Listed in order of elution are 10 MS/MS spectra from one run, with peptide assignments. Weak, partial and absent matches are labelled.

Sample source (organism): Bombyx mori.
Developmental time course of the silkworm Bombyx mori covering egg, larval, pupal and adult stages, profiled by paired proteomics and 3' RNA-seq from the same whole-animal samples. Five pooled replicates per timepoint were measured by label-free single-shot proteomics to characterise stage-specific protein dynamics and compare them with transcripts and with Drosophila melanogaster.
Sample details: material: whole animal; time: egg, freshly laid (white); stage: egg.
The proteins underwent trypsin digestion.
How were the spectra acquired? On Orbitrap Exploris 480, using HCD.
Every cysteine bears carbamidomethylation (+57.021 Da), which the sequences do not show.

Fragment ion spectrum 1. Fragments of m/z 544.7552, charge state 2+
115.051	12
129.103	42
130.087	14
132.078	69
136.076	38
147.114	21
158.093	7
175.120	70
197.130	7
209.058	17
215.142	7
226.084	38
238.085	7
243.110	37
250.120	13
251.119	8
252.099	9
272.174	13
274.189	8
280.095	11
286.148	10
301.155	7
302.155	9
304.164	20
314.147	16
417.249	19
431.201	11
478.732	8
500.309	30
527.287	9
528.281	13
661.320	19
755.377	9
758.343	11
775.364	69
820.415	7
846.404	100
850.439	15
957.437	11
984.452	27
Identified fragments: {"846.404": "y7", "175.120": "y1", "775.364": "y6", "226.084": "b2-NH3", "243.110": "b2", "304.164": "y2", "417.249": "y3", "661.320": "y5", "314.147": "b3", "528.281": "y4-H2O", "957.437": "y8-NH3", "758.343": "y6-NH3", "478.732": "y8-H2O++", "158.093": "y1-NH3"}
Proposed peptides:
1) NQANDEIER, almost certain
Elemental formula: C42H69N15O19 | Precursor mass error: +5.9 ppm | Share of listed intensity explained: 50% | Cleavages seen: 6 of 8

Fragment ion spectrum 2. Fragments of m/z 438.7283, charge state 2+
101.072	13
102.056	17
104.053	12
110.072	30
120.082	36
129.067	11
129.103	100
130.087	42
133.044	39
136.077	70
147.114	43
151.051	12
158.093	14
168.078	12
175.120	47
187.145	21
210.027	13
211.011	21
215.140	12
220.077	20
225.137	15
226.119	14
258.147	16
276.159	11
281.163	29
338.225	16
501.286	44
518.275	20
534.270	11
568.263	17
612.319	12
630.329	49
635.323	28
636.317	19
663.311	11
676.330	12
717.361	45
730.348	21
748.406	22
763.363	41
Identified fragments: {"129.103": "y1-H2O", "147.114": "y1", "130.087": "y1-NH3", "730.348": "b6", "102.056": "E immonium", "258.147": "y2-H2O", "676.330": "y5", "276.159": "y2"}
Proposed peptides:
1) TVDEREK, about even
2) TRDVEEK, less likely
Different peptides fit this precursor.

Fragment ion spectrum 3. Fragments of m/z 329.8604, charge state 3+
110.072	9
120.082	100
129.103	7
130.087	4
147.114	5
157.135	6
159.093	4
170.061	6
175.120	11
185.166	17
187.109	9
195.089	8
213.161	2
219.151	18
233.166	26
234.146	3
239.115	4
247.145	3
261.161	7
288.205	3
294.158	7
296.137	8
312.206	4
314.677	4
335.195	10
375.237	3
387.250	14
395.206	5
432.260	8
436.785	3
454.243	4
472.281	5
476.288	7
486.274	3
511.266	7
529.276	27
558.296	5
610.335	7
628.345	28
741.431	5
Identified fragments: {"120.082": "F immonium", "628.345": "y6", "529.276": "y5", "233.166": "int. FL-CO", "219.151": "a2", "185.166": "int. LV-CO", "335.195": "y3", "110.072": "H immonium", "195.089": "int. GH", "296.137": "int. GHT", "261.161": "int. FL", "129.103": "y1-H2O", "294.158": "int. VGH", "610.335": "y6-H2O", "511.266": "y5-H2O", "147.114": "y1", "395.206": "int. VGHT", "741.431": "y7", "159.093": "y3-H2O++", "239.115": "int. HT", "454.243": "y4-H2O", "314.677": "y6++", "130.087": "y1-NH3", "247.145": "b2", "234.146": "y2", "213.161": "int. LV"}
Proposed peptides:
1) VFLVGHTSK, almost certain
Elemental formula: C46H74N12O12 | Precursor mass error: +4.5 ppm | Share of listed intensity explained: 79% | Cleavages seen: 6 of 8

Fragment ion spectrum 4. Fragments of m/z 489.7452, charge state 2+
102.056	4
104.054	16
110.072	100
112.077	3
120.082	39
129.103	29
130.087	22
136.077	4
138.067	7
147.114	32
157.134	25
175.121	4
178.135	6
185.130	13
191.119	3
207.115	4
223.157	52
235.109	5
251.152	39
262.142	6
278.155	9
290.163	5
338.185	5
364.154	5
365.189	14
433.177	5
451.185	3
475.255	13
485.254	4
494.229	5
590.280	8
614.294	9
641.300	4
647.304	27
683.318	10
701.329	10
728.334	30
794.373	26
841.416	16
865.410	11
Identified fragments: {"110.072": "H immonium", "223.157": "a2", "251.152": "b2", "120.082": "F immonium", "147.114": "y1", "728.334": "y6", "129.103": "y1-H2O", "130.087": "y1-NH3", "841.416": "y7", "104.054": "M immonium", "365.189": "y3", "683.318": "b6-H2O", "701.329": "b6", "278.155": "y2", "614.294": "b5", "235.109": "int. SF", "494.229": "y4", "338.185": "b3", "364.154": "int. SFE", "485.254": "b4", "641.300": "y5", "102.056": "E immonium", "207.115": "int. SF-CO", "451.185": "int. SFES"}
Proposed peptides:
1) HLSFESMK, highly likely
Elemental formula: C43H67N11O13S | Precursor mass error: +12.0 ppm | Share of listed intensity explained: 74% | Cleavages seen: 7 of 7

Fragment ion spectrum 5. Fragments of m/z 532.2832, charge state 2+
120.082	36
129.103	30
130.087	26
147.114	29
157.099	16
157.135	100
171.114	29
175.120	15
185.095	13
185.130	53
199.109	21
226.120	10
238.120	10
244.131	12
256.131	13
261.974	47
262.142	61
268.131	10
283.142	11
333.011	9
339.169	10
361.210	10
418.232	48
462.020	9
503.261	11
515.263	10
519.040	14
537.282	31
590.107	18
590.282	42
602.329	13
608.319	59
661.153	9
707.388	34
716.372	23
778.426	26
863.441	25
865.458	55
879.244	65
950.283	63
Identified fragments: {"608.319": "y6", "865.458": "y9", "120.082": "F immonium", "707.388": "y7", "537.282": "y5", "171.114": "a2", "778.426": "y8", "199.109": "b2", "175.120": "y1", "256.131": "int. PSA", "339.169": "b4-H2O", "238.120": "int. PSA-H2O", "268.131": "b3-H2O"}
Proposed peptides:
1) TPSAVAGAFSR, almost certain
Elemental formula: C46H74N14O15 | Precursor mass error: +5.7 ppm | Share of listed intensity explained: 31% | Cleavages seen: 6 of 10 | Source protein: Mitochondrial ATP synthase F chain (A0A8R2AQH8) | Taxon: Bombyx mori

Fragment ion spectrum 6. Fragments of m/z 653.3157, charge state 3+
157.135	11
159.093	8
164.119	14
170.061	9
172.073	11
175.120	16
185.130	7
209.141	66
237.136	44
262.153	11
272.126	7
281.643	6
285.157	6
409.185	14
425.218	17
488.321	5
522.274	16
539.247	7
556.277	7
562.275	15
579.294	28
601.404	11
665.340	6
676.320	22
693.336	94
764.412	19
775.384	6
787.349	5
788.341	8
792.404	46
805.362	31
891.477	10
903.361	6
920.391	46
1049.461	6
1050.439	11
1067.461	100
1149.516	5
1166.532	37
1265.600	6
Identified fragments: {"1067.461": "y8", "693.336": "b7", "209.141": "a2", "792.404": "b8", "920.391": "y7", "237.136": "b2", "1166.532": "y9", "805.362": "y6", "579.294": "b6", "676.320": "y5", "764.412": "a8", "425.218": "y3", "522.274": "b5", "175.120": "y1", "562.275": "y4", "409.185": "b4", "1050.439": "y8-NH3", "262.153": "y2", "172.073": "int. GN", "891.477": "b9", "788.341": "y6-NH3", "272.126": "int. VGD", "1265.600": "y10", "285.157": "int. LGN", "281.643": "y4++", "665.340": "a7", "775.384": "y13++", "1049.461": "y8-H2O", "903.361": "y7-NH3", "787.349": "y6-H2O"}
Proposed peptides:
1) HVGDLGNVVFDENHYSR, almost certain
Elemental formula: C85H124N26O28 | Precursor mass error: +8.9 ppm | Share of listed intensity explained: 90% | Cleavages seen: 14 of 16

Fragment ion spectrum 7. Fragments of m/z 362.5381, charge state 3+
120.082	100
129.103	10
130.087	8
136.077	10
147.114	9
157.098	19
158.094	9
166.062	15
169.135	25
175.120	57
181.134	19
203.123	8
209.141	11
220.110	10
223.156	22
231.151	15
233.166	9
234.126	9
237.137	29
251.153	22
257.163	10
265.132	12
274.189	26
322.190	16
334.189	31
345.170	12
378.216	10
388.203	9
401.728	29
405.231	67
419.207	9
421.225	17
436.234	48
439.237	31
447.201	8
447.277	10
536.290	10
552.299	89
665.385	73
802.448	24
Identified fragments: {"120.082": "F immonium", "552.299": "y4", "665.385": "y5", "405.231": "y3", "175.120": "y1", "334.189": "int. PVH", "237.137": "int. VH", "401.728": "y6++", "274.189": "y2", "802.448": "y6", "251.153": "int. HL", "223.156": "int. HL-CO", "157.098": "a2", "421.225": "b4", "209.141": "int. VH-CO", "257.163": "y2-NH3", "447.277": "int. PVHL", "158.094": "y1-NH3", "388.203": "y3-NH3", "203.123": "y3++"}
Proposed peptides:
1) SPVHLFMVR, almost certain
Elemental formula: C50H80N14O11S | Precursor mass error: +6.7 ppm | Share of listed intensity explained: 69% | Cleavages seen: 6 of 8 | Source protein: 26S proteasome non-ATPase regulatory subunit 2 (A0A8R1WNQ0) | Taxon: Bombyx mori

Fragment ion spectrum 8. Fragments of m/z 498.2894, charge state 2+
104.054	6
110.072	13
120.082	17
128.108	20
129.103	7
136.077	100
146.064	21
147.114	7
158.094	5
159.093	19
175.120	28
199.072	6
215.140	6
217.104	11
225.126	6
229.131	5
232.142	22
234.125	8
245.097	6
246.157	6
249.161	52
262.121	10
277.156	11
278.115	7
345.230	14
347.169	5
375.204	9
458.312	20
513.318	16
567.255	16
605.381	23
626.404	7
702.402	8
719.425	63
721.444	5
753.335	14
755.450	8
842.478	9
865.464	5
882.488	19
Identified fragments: {"136.077": "Y immonium", "719.425": "y6", "249.161": "a2", "175.120": "y1", "605.381": "y5", "458.312": "y4", "882.488": "y7", "120.082": "F immonium", "345.230": "y3", "277.156": "b2", "262.121": "int. NF", "375.204": "int. NFI", "234.125": "int. NF-CO", "702.402": "y6-NH3", "278.115": "int. YN", "246.157": "y2", "229.131": "y2-NH3", "158.094": "y1-NH3", "865.464": "y7-NH3"}
Proposed peptides:
1) LYNFIVAR, almost certain
Elemental formula: C48H74N12O11 | Precursor mass error: +4.3 ppm | Share of listed intensity explained: 64% | Cleavages seen: 7 of 7

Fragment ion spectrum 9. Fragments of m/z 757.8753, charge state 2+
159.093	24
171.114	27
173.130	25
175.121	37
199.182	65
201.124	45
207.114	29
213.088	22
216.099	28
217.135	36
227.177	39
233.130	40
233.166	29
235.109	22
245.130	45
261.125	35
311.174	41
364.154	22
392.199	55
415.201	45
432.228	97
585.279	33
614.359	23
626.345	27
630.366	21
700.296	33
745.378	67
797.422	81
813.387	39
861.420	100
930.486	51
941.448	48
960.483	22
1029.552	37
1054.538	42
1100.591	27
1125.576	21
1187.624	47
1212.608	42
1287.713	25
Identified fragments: {"861.420": "y7", "233.130": "a2", "261.125": "b2", "960.483": "y8"}
Proposed peptides:
1) YPFFVPM(ox)QQVDK, highly likely
Elemental formula: C72H103N15O19S | Precursor mass error: +5.6 ppm | Share of listed intensity explained: 12% | Cleavages seen: 3 of 11 | Source protein: PUA domain-containing protein (A0A8R1WJB0) | Taxon: Bombyx mori

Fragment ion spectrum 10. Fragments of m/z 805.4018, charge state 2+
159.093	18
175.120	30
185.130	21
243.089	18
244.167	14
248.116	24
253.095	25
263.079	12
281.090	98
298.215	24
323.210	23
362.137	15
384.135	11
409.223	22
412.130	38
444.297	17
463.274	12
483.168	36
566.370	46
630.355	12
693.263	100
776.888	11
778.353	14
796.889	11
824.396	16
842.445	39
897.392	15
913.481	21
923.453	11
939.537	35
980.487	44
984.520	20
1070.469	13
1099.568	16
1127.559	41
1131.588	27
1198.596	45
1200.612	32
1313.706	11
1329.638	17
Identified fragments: {"842.445": "y8", "175.120": "y1", "1131.588": "y11", "913.481": "y9", "984.520": "y10", "444.297": "y4", "362.137": "b3-H2O", "630.355": "y6", "796.889": "precursor-NH3++"}
Proposed peptides:
1) ESYVFAAPDADGVIR, almost certain
Elemental formula: C72H108N18O24 | Precursor mass error: +6.6 ppm | Share of listed intensity explained: 18% | Cleavages seen: 7 of 14 | Source protein: Nodal modulator 1 (A0A8R2LWA9) | Taxon: Bombyx mori